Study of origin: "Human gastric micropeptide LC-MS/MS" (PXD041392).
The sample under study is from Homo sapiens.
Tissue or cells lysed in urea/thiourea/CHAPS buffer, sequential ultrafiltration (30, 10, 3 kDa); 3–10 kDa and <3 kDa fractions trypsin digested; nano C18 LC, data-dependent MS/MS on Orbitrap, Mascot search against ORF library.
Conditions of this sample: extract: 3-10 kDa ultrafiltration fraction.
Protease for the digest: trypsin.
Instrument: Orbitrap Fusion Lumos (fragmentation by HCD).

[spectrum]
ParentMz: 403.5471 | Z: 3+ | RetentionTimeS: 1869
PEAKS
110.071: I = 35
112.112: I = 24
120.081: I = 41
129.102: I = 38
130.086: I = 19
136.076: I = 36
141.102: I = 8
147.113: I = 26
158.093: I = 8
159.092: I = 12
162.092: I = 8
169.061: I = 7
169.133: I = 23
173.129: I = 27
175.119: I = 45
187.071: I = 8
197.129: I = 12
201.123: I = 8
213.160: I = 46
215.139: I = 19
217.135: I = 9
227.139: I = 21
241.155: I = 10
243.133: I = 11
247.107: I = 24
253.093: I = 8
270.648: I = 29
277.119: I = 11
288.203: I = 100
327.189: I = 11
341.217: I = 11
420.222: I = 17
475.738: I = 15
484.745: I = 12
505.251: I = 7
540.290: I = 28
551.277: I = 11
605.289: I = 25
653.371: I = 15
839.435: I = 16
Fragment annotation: 175.119 [y1 +R] | 288.203 [y2 +L] | 540.290 [y4 +HD] | 270.648 [y4++] | 653.371 [y5 +L] | 327.189 [y5++] | 839.435 [y7 +GE] | 420.222 [y7++] | 484.745 [y8++ +E] | 241.155 [b2 +(+26)-TL] | 158.093 [y1-NH3] | 475.738 [y8-H2O++] | 213.160 [a2] | 169.061 [EG-H2O internal] | 187.071 [EG internal] | 215.139 [LE-CO internal] | 243.133 [LE internal] | 253.093 [HD internal] | 110.071 [immonium H]
Best match: (+26)-TLEGELHDLR
Confidence: 0.85
Calculated monoisotopic mass: 1207.6197 Da; Explained intensity: 52%; Bond coverage: 6 of 9; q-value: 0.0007; Protein match: Prelamin-A/C (LMNA, P02545); Position in protein: 157-166; Species: Homo sapiens; Precursor neutral mass: 1207.619 Da